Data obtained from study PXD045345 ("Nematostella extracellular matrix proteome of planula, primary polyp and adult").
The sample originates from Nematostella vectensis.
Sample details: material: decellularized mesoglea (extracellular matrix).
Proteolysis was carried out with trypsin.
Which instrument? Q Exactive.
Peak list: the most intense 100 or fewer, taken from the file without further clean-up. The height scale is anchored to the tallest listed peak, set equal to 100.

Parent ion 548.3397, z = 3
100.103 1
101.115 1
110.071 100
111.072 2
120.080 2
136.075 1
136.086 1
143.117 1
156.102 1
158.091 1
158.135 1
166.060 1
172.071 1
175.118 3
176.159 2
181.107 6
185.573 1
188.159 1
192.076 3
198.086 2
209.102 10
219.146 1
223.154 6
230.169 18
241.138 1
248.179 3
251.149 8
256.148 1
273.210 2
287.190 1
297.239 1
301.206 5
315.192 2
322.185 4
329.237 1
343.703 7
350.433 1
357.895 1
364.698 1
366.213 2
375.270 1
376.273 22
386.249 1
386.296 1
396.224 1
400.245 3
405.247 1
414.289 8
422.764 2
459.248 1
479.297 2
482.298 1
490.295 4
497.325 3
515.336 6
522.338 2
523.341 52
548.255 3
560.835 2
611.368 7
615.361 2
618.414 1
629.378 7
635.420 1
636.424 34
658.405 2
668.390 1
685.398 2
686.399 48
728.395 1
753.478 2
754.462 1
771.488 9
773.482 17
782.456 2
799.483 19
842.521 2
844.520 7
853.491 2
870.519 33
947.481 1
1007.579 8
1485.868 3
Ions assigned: 376.273: y1+, 523.341: y2+, 636.424: y3+, 773.482: y4+, 844.520: y5+, 422.764: y5++, 615.361: y9++, 301.206: b1+, 414.289: b2+, 515.336: b3+, 629.378: b4+, 686.399: b5+, 799.483: b6+, 870.519: b7+, 1007.579: b8+, 560.835: b9++, 618.414: y3-H2O+, 497.325: b3-H2O+, 611.368: b4-H2O+, 668.390: b5-H2O+, 782.456: b6-NH3+, 853.491: b7-NH3+, 273.210: a1+, 386.296: a2+, 658.405: a5+, 771.488: a6+, 842.521: a7+, 172.071: internal NG, 181.107: internal AH-CO, 209.102: internal AH, 223.154: internal HL-CO, 251.149: internal HL, 322.185: internal IAH, 110.071: imm(H), 120.080: imm(F), 230.169: intact tag
What it could be:
1. (+229.16)-ALTNGIAHLFK(+229.16) (very high, 99%)
PTMs: a TMT 6/10/11-plex tag on the N-terminus and a TMT 6/10/11-plex tag on K11; Elemental formula: C71[13C]8H129N17[15N]2O18; Monoisotopic mass: 1641.9972 Da; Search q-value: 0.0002; Protein: Dihydrolipoyl dehydrogenase (NEMVEDRAFT_v1g177276, A7RFT6); Residues: 135-145; Taxon: Nematostella vectensis; Stretches of unproven order: none